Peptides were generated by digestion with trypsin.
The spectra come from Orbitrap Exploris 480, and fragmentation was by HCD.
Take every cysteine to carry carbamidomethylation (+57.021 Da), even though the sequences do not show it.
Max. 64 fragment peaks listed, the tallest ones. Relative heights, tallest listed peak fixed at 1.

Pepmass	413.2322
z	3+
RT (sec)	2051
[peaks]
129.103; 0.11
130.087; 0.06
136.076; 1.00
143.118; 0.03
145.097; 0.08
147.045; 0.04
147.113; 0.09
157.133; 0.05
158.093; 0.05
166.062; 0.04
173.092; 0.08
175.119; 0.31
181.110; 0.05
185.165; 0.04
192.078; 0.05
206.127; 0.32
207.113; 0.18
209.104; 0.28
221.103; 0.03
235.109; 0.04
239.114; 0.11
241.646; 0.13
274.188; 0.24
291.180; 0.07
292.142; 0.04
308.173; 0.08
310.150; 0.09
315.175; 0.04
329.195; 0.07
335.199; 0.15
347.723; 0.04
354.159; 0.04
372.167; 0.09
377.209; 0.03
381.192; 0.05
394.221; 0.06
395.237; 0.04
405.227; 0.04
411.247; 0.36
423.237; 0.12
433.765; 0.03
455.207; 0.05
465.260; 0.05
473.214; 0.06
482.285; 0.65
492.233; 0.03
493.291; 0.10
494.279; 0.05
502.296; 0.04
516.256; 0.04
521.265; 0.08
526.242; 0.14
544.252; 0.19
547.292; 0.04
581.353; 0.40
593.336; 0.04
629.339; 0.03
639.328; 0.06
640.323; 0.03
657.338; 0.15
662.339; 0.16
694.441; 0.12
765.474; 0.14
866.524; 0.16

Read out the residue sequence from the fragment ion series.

With a charge of 3+, the precursor at m/z 413.2322 amounts to 1236.675 Da as a neutral molecule.

The y ladder begins at 19.018 (water plus a proton) and is read from the C-terminus:
y1 175.119: +156.101 = R
y2 274.188: +99.069 = V
y3 411.247: +137.059 = H
y4 482.285: +71.038 = A
y5 581.353: +99.068 = V
y6 694.441: +113.088 = L/I
y7 765.474: +71.033 = A
y8 866.524: +101.050 = T
Interval from the last y ion to the full peptide (MH+): 371.16 = an unassigned stretch

Stepping through the b ions from the N-terminus, beginning from a proton (1.007):
b2 235.109: +234.102 = perhaps A + Y, or F + S, or H + P (order unknown)
b3 372.167: +137.058 = H
b4 473.214: +101.047 = T
b5 544.252: +71.038 = A
b6 657.338: +113.086 = L/I

So far the sequence reads <gap 234.102>HTALVAHVR, with masses in place of the unread parts. I and L are not distinguished.

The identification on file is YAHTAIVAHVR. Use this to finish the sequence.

234.102 = YA (calculated 234.100)
Its calculated mass is 1236.673 Da, and the precursor gives 1236.675.

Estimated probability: 99%
Peak annotations: Imm-Y (136.076); int. TA-CO (145.097); y1-NH3 (158.093); int. TA (173.092); y1 (175.119); int. AH-CO (181.110); y3^2 (206.127); a2 (207.113); int. AH (209.104); int. HT-H2O (221.103); b2 (235.109); int. HT (239.114); y4^2 (241.646); y2 (274.188); y5^2 (291.180); int. AHT-H2O (292.142); int. VAH (308.173); int. AHT (310.150); y9^3 (335.199); y6^2 (347.723); b3-H2O (354.159); b3 (372.167); int. AHTA (381.192); y3-NH3 (394.221); y3 (411.247); int. HTAI (423.237); y8^2 (433.765); b4-H2O (455.207); y4-NH3 (465.260); b4 (473.214); y4 (482.285); y9-H2O^2 (493.291); y9^2 (502.296); a5 (516.256); b5-H2O (526.242); b5 (544.252); y5 (581.353); a6 (629.339); b6-H2O (639.328); b6 (657.338); y6 (694.441); y7 (765.474); y8 (866.524)